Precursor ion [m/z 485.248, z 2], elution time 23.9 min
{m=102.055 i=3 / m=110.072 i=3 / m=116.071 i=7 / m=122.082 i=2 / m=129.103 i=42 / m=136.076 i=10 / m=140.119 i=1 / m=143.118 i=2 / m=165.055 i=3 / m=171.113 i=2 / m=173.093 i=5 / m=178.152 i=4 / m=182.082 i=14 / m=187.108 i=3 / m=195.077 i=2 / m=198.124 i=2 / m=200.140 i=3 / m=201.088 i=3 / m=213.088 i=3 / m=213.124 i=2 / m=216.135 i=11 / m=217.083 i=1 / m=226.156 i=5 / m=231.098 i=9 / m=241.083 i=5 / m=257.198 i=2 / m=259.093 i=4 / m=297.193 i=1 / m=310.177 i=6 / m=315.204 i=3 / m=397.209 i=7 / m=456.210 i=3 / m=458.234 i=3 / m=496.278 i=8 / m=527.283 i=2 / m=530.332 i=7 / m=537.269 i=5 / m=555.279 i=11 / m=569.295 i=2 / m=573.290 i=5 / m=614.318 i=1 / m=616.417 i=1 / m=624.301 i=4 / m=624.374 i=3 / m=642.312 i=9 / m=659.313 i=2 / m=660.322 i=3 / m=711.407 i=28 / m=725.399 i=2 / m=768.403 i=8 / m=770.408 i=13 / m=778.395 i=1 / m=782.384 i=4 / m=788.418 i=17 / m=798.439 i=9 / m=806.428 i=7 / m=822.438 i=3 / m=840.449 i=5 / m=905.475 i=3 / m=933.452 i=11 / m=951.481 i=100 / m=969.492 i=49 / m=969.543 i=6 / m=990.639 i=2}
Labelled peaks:
mz,ion
102.055,a1
136.076,immonium Y
182.082,y1
231.098,a2
241.083,b2-H2O
259.093,b2
297.193,internal SKV-H2O
310.177,y2
315.204,internal SKV
397.209,y3
456.210,b4-H2O
496.278,y4
555.279,b5-H2O
573.290,b5
624.374,y5
642.312,b6-H2O
660.322,b6
711.407,y6
770.408,b7-H2O
788.418,b7
822.438,y7-H2O
840.449,y7
969.492,precursor
Putative IDs:
1. EESKVSKY (99%)
PTMs: none; Chemical formula: C42H68N10O16; Calculated monoisotopic mass: 968.4815 Da; Share of listed intensity explained: 43%; Backbone bonds with an ion: 7 of 7; Species: Homo sapiens; Observed mass: 968.481 Da; Order not shown by the fragments: none

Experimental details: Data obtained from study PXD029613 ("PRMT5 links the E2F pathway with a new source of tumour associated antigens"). In terms of species, the sample is from Homo sapiens. Sample conditions: strain: HCT116; material: colon cancer cells. Prep note: protease digestion skipped. MS instrument: Orbitrap Fusion Lumos.